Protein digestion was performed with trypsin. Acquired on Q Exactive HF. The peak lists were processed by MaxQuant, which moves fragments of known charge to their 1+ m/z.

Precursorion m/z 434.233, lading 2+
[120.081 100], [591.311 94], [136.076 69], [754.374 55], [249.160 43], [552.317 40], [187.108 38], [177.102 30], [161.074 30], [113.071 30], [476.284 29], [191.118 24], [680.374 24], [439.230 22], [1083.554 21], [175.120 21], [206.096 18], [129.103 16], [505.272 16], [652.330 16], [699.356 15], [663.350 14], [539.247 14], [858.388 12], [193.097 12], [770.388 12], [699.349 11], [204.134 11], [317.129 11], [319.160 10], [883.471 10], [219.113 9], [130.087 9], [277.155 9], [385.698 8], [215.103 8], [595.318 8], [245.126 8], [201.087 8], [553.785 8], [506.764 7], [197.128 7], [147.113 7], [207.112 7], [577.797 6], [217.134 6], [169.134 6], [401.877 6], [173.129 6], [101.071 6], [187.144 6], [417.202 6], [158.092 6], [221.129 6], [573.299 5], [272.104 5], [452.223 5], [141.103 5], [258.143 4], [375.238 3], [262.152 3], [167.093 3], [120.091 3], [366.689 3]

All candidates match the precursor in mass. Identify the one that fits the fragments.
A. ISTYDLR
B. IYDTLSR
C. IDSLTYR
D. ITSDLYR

B.

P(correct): 99%
Matched peaks:
591.311  y5+
136.076  immonium Y
754.374  y6+
249.160  a2+
476.284  y4+
175.120  y1+
277.155  b2+
245.126  y2-NH3+
417.202  internal DTLS
158.092  y1-NH3+
573.299  y5-H2O+
375.238  y3+
262.152  y2+